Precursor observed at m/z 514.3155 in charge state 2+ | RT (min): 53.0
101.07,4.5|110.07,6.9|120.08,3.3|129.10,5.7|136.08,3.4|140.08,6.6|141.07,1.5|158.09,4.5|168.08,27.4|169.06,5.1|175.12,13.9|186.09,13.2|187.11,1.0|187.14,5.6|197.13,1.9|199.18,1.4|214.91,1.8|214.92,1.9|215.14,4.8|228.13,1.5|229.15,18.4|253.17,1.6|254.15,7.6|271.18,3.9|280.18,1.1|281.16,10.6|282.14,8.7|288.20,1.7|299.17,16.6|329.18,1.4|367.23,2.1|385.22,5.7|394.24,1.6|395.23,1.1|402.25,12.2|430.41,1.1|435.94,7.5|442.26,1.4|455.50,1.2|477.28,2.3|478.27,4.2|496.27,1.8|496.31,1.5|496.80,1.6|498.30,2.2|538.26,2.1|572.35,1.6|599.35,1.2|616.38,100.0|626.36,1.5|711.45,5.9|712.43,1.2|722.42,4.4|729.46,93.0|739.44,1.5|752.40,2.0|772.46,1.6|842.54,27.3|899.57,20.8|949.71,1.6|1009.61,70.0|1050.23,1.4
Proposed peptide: QGILTLNIR
Estimated confidence: almost certain, 99%
PTMs: none | Molecular formula: C45H82N14O13 | Intensity explained: 71% | Backbone bonds with an ion: 7 of 8 | From protein: Myosin-binding protein C, fast-type (Mybpc2, Q5XKE0) | Residues: 1095-1103 | Specificity: one end was not made by the enzyme | Order not fixed by the main ion series: T5-L6
Ion assignments:
101.07,4.5 "a1"|110.07,6.9 "unassigned"|120.08,3.3 "unassigned"|129.10,5.7 "unassigned"|136.08,3.4 "unassigned"|140.08,6.6 "unassigned"|141.07,1.5 "unassigned"|158.09,4.5 "a2"|168.08,27.4 "b2-H2O"|169.06,5.1 "b2-NH3"|175.12,13.9 "y1"|186.09,13.2 "b2"|187.11,1.0 "unassigned"|187.14,5.6 "internal-LT-CO"|197.13,1.9 "internal-LT-H2O"|199.18,1.4 "unassigned"|214.91,1.8 "unassigned"|214.92,1.9 "unassigned"|215.14,4.8 "internal-LT"|228.13,1.5 "internal-LN"|229.15,18.4 "unassigned"|253.17,1.6 "unassigned"|254.15,7.6 "unassigned"|271.18,3.9 "a3"|280.18,1.1 "unassigned"|281.16,10.6 "b3-H2O"|282.14,8.7 "b3-NH3"|288.20,1.7 "y2"|299.17,16.6 "b3"|329.18,1.4 "internal-TLN"|367.23,2.1 "unassigned"|385.22,5.7 "y3-NH3"|394.24,1.6 "b4-H2O"|395.23,1.1 "b4-NH3"|402.25,12.2 "y3"|430.41,1.1 "unassigned"|435.94,7.5 "unassigned"|442.26,1.4 "internal-LTLN"|455.50,1.2 "unassigned"|477.28,2.3 "unassigned"|478.27,4.2 "unassigned"|496.27,1.8 "b5-NH3"|496.31,1.5 "unassigned"|496.80,1.6 "unassigned"|498.30,2.2 "y4-NH3"|538.26,2.1 "unassigned"|572.35,1.6 "unassigned"|599.35,1.2 "y5-NH3"|616.38,100.0 "y5"|626.36,1.5 "unassigned"|711.45,5.9 "y6-H2O"|712.43,1.2 "y6-NH3"|722.42,4.4 "b7-H2O"|729.46,93.0 "y6"|739.44,1.5 "unassigned"|752.40,2.0 "unassigned"|772.46,1.6 "unassigned"|842.54,27.3 "y7"|899.57,20.8 "y8"|949.71,1.6 "unassigned"|1009.61,70.0 "unassigned"|1050.23,1.4 "unassigned"

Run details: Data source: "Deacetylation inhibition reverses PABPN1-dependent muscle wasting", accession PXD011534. The sample was sourced from Mus musculus. Sample conditions: genotype: PABPN1 knockdown (shRNA); extract: acetyl-lysine peptide enrichment. Peptides were produced with trypsin as the protease. Acquired on Q Exactive.